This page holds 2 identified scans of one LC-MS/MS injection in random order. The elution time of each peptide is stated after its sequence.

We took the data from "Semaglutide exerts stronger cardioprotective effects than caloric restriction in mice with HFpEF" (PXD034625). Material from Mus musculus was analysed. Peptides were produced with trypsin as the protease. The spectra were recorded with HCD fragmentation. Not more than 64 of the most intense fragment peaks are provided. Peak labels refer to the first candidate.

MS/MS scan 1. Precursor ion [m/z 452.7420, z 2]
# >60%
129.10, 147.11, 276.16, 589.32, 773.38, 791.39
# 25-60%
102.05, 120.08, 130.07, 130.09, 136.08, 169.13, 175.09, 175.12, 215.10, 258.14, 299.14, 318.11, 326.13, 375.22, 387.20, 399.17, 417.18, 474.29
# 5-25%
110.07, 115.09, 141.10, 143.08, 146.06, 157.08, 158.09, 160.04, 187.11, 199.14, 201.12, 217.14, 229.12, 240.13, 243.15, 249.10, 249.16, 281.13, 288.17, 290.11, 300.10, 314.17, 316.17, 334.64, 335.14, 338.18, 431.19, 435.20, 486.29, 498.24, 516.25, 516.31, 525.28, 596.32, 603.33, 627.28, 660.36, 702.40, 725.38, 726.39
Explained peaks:
147.11 y1
276.16 y2
375.22 y3
474.29 y4
589.32 y5
791.39 y6
316.17 b2
431.19 b3
129.10 y1-H2O
130.09 y1-NH3
258.14 y2-H2O
773.38 y6-H2O
387.20 y6-H2O^2+
288.17 a2
187.11 int DV-CO
199.14 int VV
201.12 int VE-CO
215.10 int DV
229.12 int VE
290.11 int W[+15.9949]D-CO
314.17 int DVV
318.11 int W[+15.9949]D
417.18 int W[+15.9949]DV
516.25 int W[+15.9949]DVV
102.05 immonium E
Rank 1: IW[+15.9949]DVVEK
Est. probability: 0.90
Elution time: 21.4 minutes

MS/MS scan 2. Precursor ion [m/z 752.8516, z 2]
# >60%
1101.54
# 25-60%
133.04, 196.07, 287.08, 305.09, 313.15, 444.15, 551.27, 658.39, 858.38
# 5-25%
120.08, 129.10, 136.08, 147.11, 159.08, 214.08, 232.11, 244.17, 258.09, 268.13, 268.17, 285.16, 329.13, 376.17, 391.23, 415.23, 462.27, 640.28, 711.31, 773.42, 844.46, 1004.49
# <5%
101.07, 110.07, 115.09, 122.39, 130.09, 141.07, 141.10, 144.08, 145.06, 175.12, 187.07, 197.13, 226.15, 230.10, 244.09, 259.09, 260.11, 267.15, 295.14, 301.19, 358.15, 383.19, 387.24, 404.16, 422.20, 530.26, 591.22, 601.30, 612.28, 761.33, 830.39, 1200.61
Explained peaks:
147.11 y1
244.17 y2
391.23 y3
462.27 y4
658.39 y6
773.42 y7
844.46 y8
1004.49 y9
1101.54 y10
551.27 y10^2+
1200.61 y11
145.06 b2
305.09 b3
404.16 b4
129.10 y1-H2O
130.09 y1-NH3
226.15 y2-H2O
287.08 b3-H2O
376.17 a4
159.08 int AD-CO
187.07 int AD
197.13 int VP
230.10 int PC[+57.0215]-CO
232.11 int C[+57.0215]V-CO
258.09 int PC[+57.0215]
260.11 int C[+57.0215]V
268.17 int PVA
329.13 int PC[+57.0215]A
383.19 int ADPV
415.23 int PVAF
444.15 int PC[+57.0215]AD
640.28 int PC[+57.0215]ADPV
120.08 immonium F
133.04 immonium C(cam)
Rank 1: GSC[+57.0215]VPC[+57.0215]ADPVAFPK
Est. probability: 0.99
Elution time: 34.6 minutes